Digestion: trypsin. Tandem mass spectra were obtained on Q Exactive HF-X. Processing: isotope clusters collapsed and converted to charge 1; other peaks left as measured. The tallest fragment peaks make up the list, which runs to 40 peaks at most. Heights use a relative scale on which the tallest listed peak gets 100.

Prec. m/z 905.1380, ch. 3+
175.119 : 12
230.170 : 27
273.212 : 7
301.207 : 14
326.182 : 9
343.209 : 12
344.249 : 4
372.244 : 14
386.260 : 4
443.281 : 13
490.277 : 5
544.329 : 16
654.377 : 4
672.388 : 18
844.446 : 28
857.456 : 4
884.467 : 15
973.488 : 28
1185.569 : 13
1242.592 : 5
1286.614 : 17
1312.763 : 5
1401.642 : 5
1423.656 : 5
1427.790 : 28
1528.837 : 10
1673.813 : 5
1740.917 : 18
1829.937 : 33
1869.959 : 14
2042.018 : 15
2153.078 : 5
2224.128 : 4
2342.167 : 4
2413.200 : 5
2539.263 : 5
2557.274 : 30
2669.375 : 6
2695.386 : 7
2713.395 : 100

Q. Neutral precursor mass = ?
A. The calculation (m/z − 1.00728) × 3 returns 2712.392 Da.

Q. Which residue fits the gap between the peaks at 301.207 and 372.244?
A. For a gap of 71.037, the match is alanine (A), with residue mass 71.037.

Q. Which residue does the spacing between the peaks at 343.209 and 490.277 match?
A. Peak-to-peak difference 147.068; matches phenylalanine (F), residue mass 147.068.

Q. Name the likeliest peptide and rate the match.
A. (tmt)-AAATQPDAK(tmt)DTPDEPWAFPAR
Assignment confidence: 99%

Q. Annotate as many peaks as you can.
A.
m/z 2713.395: prec
m/z 1829.937: y(14)
m/z 844.446: y(7)
m/z 973.488: y(8)
m/z 1427.790: b(10)
m/z 230.170: cleaved tag
m/z 672.388: b(5)
m/z 1740.917: b(13)
m/z 1286.614: y(11)
m/z 544.329: b(4)
m/z 884.467: b(7)
m/z 2042.018: y(16)
m/z 1869.959: b(14)
m/z 372.244: b(2)
m/z 301.207: b(1)
m/z 443.281: b(3)
m/z 1185.569: y(10)
m/z 175.119: y(1)
m/z 343.209: y(3)
m/z 1528.837: b(11)
m/z 326.182: y(3)-NH3
m/z 273.212: a(1)
m/z 1312.763: b(9)
m/z 2153.078: b(16)
m/z 490.277: y(4)
m/z 1401.642: y(12)
m/z 2413.200: y(20)
m/z 2224.128: b(17)
m/z 857.456: int. PDAK(tmt)DT
m/z 344.249: a(2)
m/z 654.377: b(5)-H2O
m/z 2342.167: y(19)